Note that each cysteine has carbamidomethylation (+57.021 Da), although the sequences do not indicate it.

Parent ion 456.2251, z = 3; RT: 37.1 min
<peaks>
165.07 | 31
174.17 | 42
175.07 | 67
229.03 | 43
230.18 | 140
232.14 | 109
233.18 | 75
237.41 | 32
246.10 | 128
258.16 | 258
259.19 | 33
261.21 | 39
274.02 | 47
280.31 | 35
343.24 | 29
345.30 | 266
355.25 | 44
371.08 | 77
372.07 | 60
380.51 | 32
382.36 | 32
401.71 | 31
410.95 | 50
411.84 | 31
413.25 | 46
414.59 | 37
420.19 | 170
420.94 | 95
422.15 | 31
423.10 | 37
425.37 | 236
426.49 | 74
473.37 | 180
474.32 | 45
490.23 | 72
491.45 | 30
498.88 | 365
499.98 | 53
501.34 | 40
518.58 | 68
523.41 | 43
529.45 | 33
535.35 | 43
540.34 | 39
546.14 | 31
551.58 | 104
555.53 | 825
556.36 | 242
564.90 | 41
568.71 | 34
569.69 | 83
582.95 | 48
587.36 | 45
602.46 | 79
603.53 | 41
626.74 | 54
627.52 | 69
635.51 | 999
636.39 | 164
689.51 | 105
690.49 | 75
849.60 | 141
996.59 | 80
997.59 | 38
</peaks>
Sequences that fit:
  PCIFCSEKLGR 99%
PTMs: only the fixed ones
Calculated monoisotopic mass: 1365.6533 Da
Precursor error: +0.1 ppm
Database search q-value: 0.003
Measured neutral mass: 1365.653 Da
Termini: one end was not made by the enzyme
Stretches of unproven order: G10-R11
Explained peaks: [(230.18, "a2+"), (232.14, "y2+"), (258.16, "b2+"), (343.24, "a3+"), (345.30, "y3+"), (425.37, "y7++"), (473.37, "y4+"), (474.32, "y4+ isotope"), (498.88, "y8++"), (555.53, "y9++"), (602.46, "y5+"), (603.53, "y5+ isotope"), (635.51, "y10++"), (689.51, "y6+"), (849.60, "y7+"), (996.59, "y8+"), (997.59, "y8+ isotope")]

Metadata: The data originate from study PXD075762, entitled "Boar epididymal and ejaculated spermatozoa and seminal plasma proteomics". Sample source (organism): Sus scrofa domesticus. Conditions of this sample: strain: Pietrain; material: ejaculated spermatozoa; health: mature fertile; fraction: gel band 18; extract: SDS extraction, SDS-PAGE in-gel tryptic digest. Proteins were proteolysed with trypsin. Spectra were recorded on LTQ Orbitrap Velos using CID fragmentation. MS2 resolution: low (0.5 m/z tolerance).